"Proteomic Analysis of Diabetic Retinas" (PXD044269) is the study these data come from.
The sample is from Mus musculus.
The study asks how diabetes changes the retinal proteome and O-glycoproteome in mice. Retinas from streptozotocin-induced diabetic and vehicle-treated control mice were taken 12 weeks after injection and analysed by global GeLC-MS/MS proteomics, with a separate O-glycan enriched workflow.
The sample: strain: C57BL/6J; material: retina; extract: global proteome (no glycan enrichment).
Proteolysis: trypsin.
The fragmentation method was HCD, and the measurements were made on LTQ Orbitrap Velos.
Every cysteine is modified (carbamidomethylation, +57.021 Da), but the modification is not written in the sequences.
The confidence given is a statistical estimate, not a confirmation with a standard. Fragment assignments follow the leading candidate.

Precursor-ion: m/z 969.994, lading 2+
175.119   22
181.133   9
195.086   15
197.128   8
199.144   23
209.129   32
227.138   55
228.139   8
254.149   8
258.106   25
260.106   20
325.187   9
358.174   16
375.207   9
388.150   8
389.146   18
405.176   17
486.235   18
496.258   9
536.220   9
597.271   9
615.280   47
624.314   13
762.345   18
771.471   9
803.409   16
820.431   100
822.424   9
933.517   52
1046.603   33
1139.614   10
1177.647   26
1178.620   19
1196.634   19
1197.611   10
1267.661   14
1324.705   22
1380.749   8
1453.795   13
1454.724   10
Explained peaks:
- y1, 175.119
- internal-PV, 197.128
- a2, 199.144
- b2-18, 209.129
- b2, 227.138
- b2 M+1, 228.139
- internal-PVG, 254.149
- internal-QE, 258.106
- internal-MQ, 260.106
- internal-PVGA, 325.187
- b3, 358.174
- internal-MQE, 389.146
- internal-QEF, 405.176
- b4, 486.235
- y4, 496.258
- internal-MQEF, 536.220
- b5-18, 597.271
- b5, 615.280
- y6, 624.314
- b6, 762.345
- y8-17, 803.409
- y8, 820.431
- y9, 933.517
- y10, 1046.603
- y11, 1177.647
- y12, 1324.705
Proposed peptide: [Acetyl]-LAMQEFMILPVGASSFR
Confidence: good
Mods: acetylation on the N-terminus; Calculated mass: 1937.9743 Da; Bonds covered: 11 of 16; Order taken from the database: L1-A2, P10-V11, G12-A13, S14-F16